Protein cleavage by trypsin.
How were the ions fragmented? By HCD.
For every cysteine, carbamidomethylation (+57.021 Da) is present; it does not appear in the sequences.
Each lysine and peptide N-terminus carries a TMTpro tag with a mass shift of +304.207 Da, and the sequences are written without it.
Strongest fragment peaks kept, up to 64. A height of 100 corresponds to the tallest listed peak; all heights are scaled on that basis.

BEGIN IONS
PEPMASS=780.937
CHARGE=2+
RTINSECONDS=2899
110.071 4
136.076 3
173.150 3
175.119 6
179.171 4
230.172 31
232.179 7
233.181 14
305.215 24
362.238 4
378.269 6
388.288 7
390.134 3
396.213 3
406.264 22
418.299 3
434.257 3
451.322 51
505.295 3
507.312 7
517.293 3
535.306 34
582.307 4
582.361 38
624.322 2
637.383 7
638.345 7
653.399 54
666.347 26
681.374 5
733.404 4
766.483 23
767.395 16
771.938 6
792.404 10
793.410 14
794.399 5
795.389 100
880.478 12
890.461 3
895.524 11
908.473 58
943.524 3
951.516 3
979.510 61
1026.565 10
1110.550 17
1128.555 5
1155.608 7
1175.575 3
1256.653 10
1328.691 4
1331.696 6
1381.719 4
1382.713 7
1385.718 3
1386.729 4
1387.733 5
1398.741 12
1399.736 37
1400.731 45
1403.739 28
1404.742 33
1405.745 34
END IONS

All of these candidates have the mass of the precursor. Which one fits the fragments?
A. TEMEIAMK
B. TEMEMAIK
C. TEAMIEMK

Option A: TEMEIAMK.

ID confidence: confident
Annotated peaks: 451.322 -> y1, 582.361 -> y2, 653.399 -> y3, 766.483 -> y4, 895.524 -> y5, 1026.565 -> y6, 1155.608 -> y7, 406.264 -> b1, 535.306 -> b2, 666.347 -> b3, 795.389 -> b4, 908.473 -> b5, 979.510 -> b6, 1110.550 -> b7, 517.293 -> b2-H2O, 890.461 -> b5-H2O, 378.269 -> a1, 507.312 -> a2, 638.345 -> a3, 767.395 -> a4, 880.478 -> a5, 951.516 -> a6, 771.938 -> p-H2O^2, 390.134 -> EME internal, 305.215 -> whole tag